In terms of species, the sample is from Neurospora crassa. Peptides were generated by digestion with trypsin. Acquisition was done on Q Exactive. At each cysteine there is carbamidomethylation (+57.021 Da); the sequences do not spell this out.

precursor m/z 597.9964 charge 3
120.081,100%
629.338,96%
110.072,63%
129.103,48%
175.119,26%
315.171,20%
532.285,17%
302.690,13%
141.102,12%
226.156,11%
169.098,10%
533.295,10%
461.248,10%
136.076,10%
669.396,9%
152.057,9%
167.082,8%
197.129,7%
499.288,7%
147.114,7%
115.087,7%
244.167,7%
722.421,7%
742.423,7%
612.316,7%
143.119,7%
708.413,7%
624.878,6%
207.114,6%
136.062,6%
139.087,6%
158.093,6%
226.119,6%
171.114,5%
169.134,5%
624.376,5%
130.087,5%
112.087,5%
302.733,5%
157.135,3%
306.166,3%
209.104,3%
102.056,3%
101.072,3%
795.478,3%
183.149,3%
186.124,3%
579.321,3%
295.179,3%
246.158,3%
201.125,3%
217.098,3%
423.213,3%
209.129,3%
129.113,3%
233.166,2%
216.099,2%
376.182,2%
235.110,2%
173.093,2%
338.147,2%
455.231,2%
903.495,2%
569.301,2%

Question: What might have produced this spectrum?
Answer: GLKAEGIFSFLPATNAR
Confidence: 99%

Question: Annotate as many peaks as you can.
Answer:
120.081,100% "immonium F"
629.338,96% "y6"
110.072,63% "none"
129.103,48% "none"
175.119,26% "y1"
315.171,20% "y6^2+"
532.285,17% "y5"
302.690,13% "none"
141.102,12% "b3-18^2+"
226.156,11% "none"
169.098,10% "int(PA)"
533.295,10% "none"
461.248,10% "y4"
136.076,10% "none"
669.396,9% "b7"
152.057,9% "none"
167.082,8% "none"
197.129,7% "none"
499.288,7% "b5"
147.114,7% "none"
115.087,7% "none"
244.167,7% "none"
722.421,7% "none"
742.423,7% "y7"
612.316,7% "y6-17"
143.119,7% "a2"
708.413,7% "none"
624.878,6% "none"
207.114,6% "int(FS-28)"
136.062,6% "none"
139.087,6% "none"
158.093,6% "y1-17"
226.119,6% "none"
171.114,5% "b2"
169.134,5% "none"
624.376,5% "none"
130.087,5% "none"
112.087,5% "immonium R-17"
302.733,5% "none"
157.135,3% "none"
306.166,3% "y6-18^2+"
209.104,3% "none"
102.056,3% "immonium E"
101.072,3% "none"
795.478,3% "none"
183.149,3% "none"
186.124,3% "none"
579.321,3% "none"
295.179,3% "none"
246.158,3% "y2"
201.125,3% "none"
217.098,3% "int(FS-18)"
423.213,3% "none"
209.129,3% "none"
129.113,3% "immonium R"
233.166,2% "none"
216.099,2% "int(TN)"
376.182,2% "none"
235.110,2% "int(FS)"
173.093,2% "int(AT)"
338.147,2% "none"
455.231,2% "none"
903.495,2% "b9"
569.301,2% "none"

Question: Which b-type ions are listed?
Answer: b2, b5, b7 and b9.